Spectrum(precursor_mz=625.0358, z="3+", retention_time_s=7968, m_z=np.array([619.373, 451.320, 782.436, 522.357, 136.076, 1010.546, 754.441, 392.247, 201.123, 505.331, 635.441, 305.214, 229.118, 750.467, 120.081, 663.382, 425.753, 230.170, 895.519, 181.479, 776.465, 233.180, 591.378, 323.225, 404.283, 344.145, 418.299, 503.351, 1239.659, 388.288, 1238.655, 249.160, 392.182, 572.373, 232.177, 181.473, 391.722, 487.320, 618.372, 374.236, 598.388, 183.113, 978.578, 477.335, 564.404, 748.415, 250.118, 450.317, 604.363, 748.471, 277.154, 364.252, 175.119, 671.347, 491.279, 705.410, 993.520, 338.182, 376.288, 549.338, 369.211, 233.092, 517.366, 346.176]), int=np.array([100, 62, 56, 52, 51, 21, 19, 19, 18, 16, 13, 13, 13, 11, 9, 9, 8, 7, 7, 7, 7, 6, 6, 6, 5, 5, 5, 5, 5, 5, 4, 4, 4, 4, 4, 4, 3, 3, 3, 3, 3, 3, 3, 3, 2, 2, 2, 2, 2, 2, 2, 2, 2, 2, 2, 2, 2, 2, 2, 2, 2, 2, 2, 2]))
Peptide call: [+304.2071]-SLNYIDLDLAK[+304.2071] (very high, 99%)
Calculated mass: 1872.0854 Da; Intensity explained: 79%; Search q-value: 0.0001; From protein: Insulin receptor substrate 1 (Irs1, P35569); Neutral mass: 1872.086 Da
Peak identities: {"imm. Y": 136.076, "internal ID-CO": 201.123, "internal ID": 229.118, "internal YI-CO": 249.160, "internal YI": 277.154, "tag ion": 305.214, "internal DLD": 344.145, "a1": 364.252, "internal YID": 392.182, "b1": 392.247, "y1": 451.320, "a2": 477.335, "b2-H2O": 487.320, "b2": 505.331, "y2": 522.357, "a3": 591.378, "b3": 619.373, "y3": 635.441, "y4": 750.467, "a4": 754.441, "b4": 782.436, "b5": 895.519, "y6": 978.578, "b6-NH3": 993.520, "b6": 1010.546, "b8": 1238.655, "b8 13C": 1239.659}

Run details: Species listed for the study: Homo sapiens and Mus musculus. The sample: run type: fraction series; material: hippocampus; tmt channels: wild type and Crbn knockout mice (4 each); fraction: 14. Enzyme used for proteolysis: trypsin. Recorded with HCD fragmentation (instrument: Orbitrap Eclipse).